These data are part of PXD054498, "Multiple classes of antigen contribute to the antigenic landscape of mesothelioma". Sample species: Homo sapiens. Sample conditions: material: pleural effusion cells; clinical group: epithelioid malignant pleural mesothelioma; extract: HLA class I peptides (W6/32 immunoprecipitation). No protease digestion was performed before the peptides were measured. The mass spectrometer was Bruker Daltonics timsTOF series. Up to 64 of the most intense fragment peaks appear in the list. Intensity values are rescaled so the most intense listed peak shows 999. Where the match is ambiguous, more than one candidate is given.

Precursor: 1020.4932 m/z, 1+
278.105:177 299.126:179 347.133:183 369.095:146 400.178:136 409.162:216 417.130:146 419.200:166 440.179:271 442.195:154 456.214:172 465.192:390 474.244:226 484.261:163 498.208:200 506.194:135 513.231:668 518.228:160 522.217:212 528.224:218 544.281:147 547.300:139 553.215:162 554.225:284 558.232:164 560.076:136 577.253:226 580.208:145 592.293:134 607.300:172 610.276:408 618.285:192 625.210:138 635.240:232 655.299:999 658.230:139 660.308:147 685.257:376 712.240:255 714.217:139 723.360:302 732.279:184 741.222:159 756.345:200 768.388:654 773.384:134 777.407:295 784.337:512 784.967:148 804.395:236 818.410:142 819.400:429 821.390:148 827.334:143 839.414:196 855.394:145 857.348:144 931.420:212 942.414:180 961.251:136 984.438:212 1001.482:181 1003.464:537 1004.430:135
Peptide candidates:
1) NEPTAAAIAY (good)
Formula: C45H69N11O16; Theoretical neutral mass: 1019.4924 Da; Matched intensity: 25%; Bonds covered: 6 of 9; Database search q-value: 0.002; Precursor neutral mass: 1019.486 Da; Residues the ladder does not order: N1-E2, P3-T4
Ions assigned: 442.20: b4; 513.23: b5; 655.30: b7; 768.39: b8; 777.41: y8; 821.39: b9-18; 839.41: b9; 1003.46: precursor-17